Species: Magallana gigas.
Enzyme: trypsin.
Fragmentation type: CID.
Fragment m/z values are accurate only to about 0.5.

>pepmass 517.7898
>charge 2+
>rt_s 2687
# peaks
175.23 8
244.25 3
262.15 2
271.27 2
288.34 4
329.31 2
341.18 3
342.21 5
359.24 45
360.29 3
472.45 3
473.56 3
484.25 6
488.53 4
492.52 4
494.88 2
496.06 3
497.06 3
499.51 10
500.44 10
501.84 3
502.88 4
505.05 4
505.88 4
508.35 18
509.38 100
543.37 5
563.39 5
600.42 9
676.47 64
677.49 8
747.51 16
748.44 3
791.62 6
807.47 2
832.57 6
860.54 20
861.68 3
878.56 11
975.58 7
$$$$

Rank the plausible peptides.
RSDLAGFLR
Confidence: 99%

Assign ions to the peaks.
175.23: y1, 288.34: y2, 492.52: y4, 563.39: y5, 676.47: y6, 791.62: y7, 878.56: y8, 244.25: b2, 359.24: b3, 472.45: b4, 543.37: b5, 600.42: b6, 747.51: b7, 860.54: b8, 271.27: y2-NH3, 341.18: b3-H2O, 342.21: b3-NH3, 832.57: a8, 508.35: precursor-H2O(2+), 360.29: b3 isotope, 677.49: y6 isotope, 748.44: b7 isotope, 861.68: b8 isotope

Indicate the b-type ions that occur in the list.
b2, b3, b4, b5, b6, b7 and b8.

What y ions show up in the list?
y1, y2, y4, y5, y6, y7 and y8.

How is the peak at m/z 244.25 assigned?
m/z 244.25 is identified as b2, representing the first 2 residues (RS), charge 1+.